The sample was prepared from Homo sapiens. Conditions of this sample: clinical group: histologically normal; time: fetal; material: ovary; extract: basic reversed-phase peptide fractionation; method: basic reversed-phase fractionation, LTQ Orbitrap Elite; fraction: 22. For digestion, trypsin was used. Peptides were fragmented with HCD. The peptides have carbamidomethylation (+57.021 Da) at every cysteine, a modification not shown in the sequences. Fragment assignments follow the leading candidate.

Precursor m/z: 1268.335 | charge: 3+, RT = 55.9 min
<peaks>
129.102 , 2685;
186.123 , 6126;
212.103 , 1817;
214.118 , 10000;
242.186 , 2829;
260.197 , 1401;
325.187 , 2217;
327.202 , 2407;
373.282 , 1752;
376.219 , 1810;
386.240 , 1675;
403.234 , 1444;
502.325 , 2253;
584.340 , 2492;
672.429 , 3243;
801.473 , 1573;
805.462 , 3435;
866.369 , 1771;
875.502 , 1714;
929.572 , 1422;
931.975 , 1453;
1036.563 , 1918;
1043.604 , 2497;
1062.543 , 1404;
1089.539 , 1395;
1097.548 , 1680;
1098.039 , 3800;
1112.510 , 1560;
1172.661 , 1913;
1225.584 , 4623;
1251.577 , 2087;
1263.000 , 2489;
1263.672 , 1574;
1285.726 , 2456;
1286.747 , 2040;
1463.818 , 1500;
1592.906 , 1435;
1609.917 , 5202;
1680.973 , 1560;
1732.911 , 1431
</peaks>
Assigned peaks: 260.197 [y2] | 373.282 [y3] | 502.325 [y4] | 672.429 [y6] | 801.473 [y7] | 929.572 [y8] | 1043.604 [y9] | 1172.661 [y10] | 1285.726 [y11] | 1609.917 [y14] | 805.462 [y14 2+] | 1680.973 [y15] | 214.118 [b2] | 327.202 [b3] | 584.340 [b5] | 875.502 [b7] | 1732.911 [b16] | 1097.548 [b21 2+] | 129.102 [y1-H2O] | 242.186 [y2-H2O] | 1592.906 [y14-NH3] | 186.123 [a2] | 212.103 [int. PN] | 325.187 [int. PNI] | 386.240 [int. KEK]
Rank 1: NVIKEKYGKDATNVGDEGGFAPNILENKEGLELLK - 90%
Calculated mass: 3801.9789 Da | Protein match: Alpha-enolase (ENO1, P06733) | Location: 194-228 | Species: Homo sapiens | Precursor neutral mass: 3801.983 Da